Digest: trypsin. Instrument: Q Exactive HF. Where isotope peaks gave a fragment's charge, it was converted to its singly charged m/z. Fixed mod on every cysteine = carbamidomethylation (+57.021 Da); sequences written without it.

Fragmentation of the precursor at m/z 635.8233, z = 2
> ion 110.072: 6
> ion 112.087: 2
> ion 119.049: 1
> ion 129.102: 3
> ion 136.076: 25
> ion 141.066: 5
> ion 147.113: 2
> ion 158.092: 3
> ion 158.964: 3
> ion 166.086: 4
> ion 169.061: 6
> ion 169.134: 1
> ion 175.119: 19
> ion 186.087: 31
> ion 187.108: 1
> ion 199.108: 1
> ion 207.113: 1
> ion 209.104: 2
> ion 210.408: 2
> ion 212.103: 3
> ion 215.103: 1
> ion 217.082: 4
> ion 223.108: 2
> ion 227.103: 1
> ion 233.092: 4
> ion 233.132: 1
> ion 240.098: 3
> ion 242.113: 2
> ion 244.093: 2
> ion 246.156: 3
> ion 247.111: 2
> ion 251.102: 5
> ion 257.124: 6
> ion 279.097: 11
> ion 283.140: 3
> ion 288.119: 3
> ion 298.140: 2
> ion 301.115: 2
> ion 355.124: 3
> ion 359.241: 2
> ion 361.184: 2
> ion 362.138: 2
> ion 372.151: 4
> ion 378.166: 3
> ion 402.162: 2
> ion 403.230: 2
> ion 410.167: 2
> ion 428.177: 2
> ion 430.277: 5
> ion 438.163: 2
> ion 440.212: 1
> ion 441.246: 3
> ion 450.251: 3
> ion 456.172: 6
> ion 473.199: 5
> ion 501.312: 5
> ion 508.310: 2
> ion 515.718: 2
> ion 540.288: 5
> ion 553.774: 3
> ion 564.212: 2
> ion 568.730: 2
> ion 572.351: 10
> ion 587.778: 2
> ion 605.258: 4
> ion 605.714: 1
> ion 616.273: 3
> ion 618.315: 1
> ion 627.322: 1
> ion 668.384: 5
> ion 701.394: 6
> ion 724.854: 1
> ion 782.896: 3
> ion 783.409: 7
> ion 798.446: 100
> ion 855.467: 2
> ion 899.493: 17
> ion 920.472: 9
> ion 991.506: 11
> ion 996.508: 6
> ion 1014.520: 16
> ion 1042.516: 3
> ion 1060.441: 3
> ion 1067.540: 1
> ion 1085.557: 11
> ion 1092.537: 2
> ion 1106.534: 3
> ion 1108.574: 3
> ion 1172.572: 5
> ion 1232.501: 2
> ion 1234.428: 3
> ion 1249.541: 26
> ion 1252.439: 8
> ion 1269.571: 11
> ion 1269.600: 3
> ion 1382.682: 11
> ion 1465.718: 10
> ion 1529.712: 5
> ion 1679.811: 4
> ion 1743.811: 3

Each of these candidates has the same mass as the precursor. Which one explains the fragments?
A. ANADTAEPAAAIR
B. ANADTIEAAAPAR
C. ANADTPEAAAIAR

The answer is ANADTPEAAAIAR, option C. Matches (b and y ions) = 13 for A, 11 for B and 16 for C.

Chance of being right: 99%
Peak assignments:
  798.446 y8
  186.087 b2
  175.119 y1
  899.493 y9
  1014.520 y10
  1085.557 y11
  572.351 y6
  701.394 y7
  257.124 b3
  456.172 b5-NH3
  996.508 y10-H2O
  169.061 b2-NH3
  501.312 y5
  430.277 y4
  473.199 b5
  217.082 internal DT
  372.151 b4
  288.119 internal ADT
  246.156 y2
  441.246 y9-H2O++
  355.124 b4-NH3
  158.092 a2
  240.098 b3-NH3
  450.251 y9++
  402.162 internal NADT
  298.140 internal PEA
  301.115 internal NAD
  359.241 y3
  112.087 imm(R-NH3)
  1067.540 y11-H2O
  227.103 internal PE
  199.108 internal TP
  440.212 internal PEAAA